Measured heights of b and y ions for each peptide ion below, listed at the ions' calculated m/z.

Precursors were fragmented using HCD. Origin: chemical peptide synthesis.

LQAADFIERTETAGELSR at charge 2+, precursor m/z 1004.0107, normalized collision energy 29
	175.119:145 = y1
	242.150:87 = b2
	262.151:29 = y2
	313.187:43 = b3
	375.235:116 = y3
	499.251:29 = b5
	560.291:203 = y10++
	561.299:29 = y5
	632.336:29 = y6
	733.384:116 = y7
	754.889:1000 = y13++
	812.402:43 = y14++
	816.897:29 = b15++
	883.439:29 = y16++
	963.474:101 = y9
	1044.547:29 = b9
	1119.575:58 = y10
	1446.722:43 = b13
	1632.786:87 = b15
	1832.902:58 = b17

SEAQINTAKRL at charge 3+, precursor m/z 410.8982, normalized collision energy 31
	217.082:440 = b2
	288.203:70 = y2
	351.716:130 = y6++
	408.259:270 = y7++
	416.298:100 = y3
	487.335:200 = y4
	507.806:150 = y9++
	588.383:320 = y5
	702.426:1000 = y6
	815.510:670 = y7

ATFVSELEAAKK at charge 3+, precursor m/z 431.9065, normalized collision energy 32
	147.113:230 = y1
	173.092:310 = b2
	209.145:20 = y4++
	275.208:190 = y2
	320.160:20 = b3
	330.208:40 = y6++
	346.245:170 = y3
	394.729:30 = y7++
	417.282:350 = y4
	419.229:20 = b4
	438.245:260 = y8++
	487.779:160 = y9++
	546.325:340 = y5
	561.314:60 = y10++
	659.409:360 = y6
	748.388:20 = b7
	788.451:180 = y7
	875.483:1000 = y8
	974.552:160 = y9

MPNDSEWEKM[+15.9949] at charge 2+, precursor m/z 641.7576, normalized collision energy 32
	166.053:560 = y1
	229.101:100 = b2
	294.148:630 = y2
	343.143:110 = b3
	423.191:220 = y3
	458.170:130 = b4
	545.202:40 = b5
	576.237:1000 = y9++
	609.270:320 = y4
	738.313:90 = y5
	825.345:250 = y6
	860.324:70 = b7
	940.372:260 = y7
	989.367:140 = b8
	1054.415:440 = y8
	1117.462:20 = b9
	1151.467:300 = y9

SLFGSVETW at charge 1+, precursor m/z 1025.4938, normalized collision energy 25
	201.123:167 = b2
	205.097:233 = y1
	306.145:567 = y2
	348.192:183 = b3
	405.213:400 = b4
	435.187:233 = y3
	492.245:633 = b5
	534.256:250 = y4
	591.314:600 = b6
	621.288:400 = y5
	678.309:283 = y6
	720.356:1000 = b7
	821.404:1000 = b8
	825.378:867 = y7

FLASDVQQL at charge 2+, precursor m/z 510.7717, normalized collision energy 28
	132.102:1000 = y1
	260.160:360 = y2
	261.160:780 = b2
	332.197:170 = b3
	388.219:110 = y3
	534.256:590 = b5
	633.324:390 = b6
	760.384:130 = y7
	761.383:390 = b7
	889.441:230 = b8

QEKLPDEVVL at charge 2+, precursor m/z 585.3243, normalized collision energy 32
	132.102:310 = y1
	231.170:1000 = y2
	258.108:120 = b2
	356.187:50 = b6++
	386.203:90 = b3
	420.709:490 = b7++
	470.243:320 = b8++
	499.287:380 = b4
	519.777:20 = b9++
	671.361:40 = y6
	711.367:70 = b6
	784.445:20 = y7
	840.410:990 = b7
	939.478:870 = b8
	1038.547:50 = b9